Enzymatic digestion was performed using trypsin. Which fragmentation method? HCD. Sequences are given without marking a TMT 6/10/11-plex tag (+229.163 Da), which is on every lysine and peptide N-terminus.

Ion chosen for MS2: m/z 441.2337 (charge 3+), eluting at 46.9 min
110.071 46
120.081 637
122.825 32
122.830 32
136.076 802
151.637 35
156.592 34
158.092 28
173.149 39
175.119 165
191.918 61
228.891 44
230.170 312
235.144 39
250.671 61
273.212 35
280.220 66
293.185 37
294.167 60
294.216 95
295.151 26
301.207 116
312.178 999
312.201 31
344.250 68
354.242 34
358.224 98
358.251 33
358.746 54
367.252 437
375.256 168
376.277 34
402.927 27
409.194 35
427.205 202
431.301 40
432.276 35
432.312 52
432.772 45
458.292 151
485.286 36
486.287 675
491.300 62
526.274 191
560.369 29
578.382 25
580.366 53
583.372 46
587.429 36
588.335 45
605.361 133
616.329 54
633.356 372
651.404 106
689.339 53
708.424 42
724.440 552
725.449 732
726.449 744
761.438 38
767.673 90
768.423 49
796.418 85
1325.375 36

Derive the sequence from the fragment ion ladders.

Precursor (3+) at m/z 441.2337: neutral mass 1320.679 Da.

y ladder (C-terminus first), start = water + proton (19.018):
y1 175.119: +156.101 = R
y2 312.178: +137.059 = H
y3 427.205: +115.027 = a gap consistent with D
y4 526.274: +99.069 = V
y5 689.339: +163.065 = Y
From: last y ion; to: whole peptide (MH+); difference: 632.35 = unidentified residues

b series, read from the N-terminus, starting from a proton (1.007):
b1 301.207: +300.200 = A with the terminal +229.16
b3 486.287: +185.080 = possibly A + N, or G + Q (order not shown)
b4 633.356: +147.069 = F
b5 796.418: +163.062 = Y

Sequence with mass gaps: A(185.080 Da)FYV(115.027 Da)HR.

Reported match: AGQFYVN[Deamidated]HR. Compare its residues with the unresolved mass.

GQ accounts for the 185.080 gap (calc. 185.080).
N[Deamidated] accounts for the 115.027 gap (calc. 115.027).
The whole peptide comes to 1320.678 Da, against 1320.679 measured.

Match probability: 99%
Fragment matches: {"175.119": "y1 +R", "312.178": "y2 +H", "156.592": "y2(2+)", "427.205": "y3 +N[Deamidated]", "526.274": "y4 +V", "689.339": "y5 +Y", "301.207": "b1 +A", "486.287": "b3 +GQ", "633.356": "b4 +F", "796.418": "b5 +Y", "158.092": "y1-17", "294.167": "y2-18", "295.151": "y2-17", "409.194": "y3-18", "616.329": "b4-17", "273.212": "a1", "458.292": "a3", "605.361": "a4", "768.423": "a5", "110.071": "immonium H", "120.081": "immonium F", "136.076": "immonium Y", "230.170": "whole tag"}